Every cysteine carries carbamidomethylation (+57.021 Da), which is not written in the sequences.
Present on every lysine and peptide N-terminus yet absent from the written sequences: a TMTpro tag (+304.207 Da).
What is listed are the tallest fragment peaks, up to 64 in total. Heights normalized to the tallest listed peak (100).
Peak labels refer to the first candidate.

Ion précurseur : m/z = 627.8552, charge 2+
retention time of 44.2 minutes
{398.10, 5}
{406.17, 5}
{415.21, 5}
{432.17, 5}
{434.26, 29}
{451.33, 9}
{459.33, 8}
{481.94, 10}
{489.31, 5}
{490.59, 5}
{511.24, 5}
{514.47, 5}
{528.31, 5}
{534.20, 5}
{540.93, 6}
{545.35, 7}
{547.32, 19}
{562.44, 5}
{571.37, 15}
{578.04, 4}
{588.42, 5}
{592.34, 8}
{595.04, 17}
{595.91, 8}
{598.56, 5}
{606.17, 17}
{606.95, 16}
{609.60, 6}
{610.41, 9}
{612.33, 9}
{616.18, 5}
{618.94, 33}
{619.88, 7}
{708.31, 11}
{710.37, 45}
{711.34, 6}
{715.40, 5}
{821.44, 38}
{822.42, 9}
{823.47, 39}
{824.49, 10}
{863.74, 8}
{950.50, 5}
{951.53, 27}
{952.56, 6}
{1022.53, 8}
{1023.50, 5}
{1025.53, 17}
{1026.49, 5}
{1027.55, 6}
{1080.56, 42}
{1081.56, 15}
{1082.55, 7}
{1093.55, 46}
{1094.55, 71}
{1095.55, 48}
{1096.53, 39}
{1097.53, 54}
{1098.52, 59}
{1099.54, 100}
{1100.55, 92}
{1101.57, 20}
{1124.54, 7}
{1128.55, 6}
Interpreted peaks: y3 at 432.17, y4 at 545.35, y5 at 708.31, y6 at 821.44, b1 at 434.26, b2 at 547.32, b3 at 710.37, b4 at 823.47, b5 at 951.53, b6 at 1080.56, y3-17 at 415.21, y4-17 at 528.31, a1 at 406.17, precursor-18^2+ at 618.94, b3 13C at 711.34, y6 13C at 822.42, b4 13C at 824.49, b5 13C at 952.56, b6 13C at 1081.56
Peptide candidates:
1. ELYLQER	99%
Molecular formula: C50[13C]7H92N12[15N]2O17; Mass error: +1.4 ppm; Species: Homo sapiens; Observed mass: 1253.696 Da

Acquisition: The sample was prepared from Homo sapiens. Experimental condition: material: retina (macular punch inferior to fovea); mixed in multiplex: post-mortem interval 12 h and 18 h, 7 donors; fraction: high pH fraction 20% acetonitrile. Digestion protease: trypsin. Acquired on Orbitrap Eclipse with CID. Fragment m/z values are accurate only to about 0.5.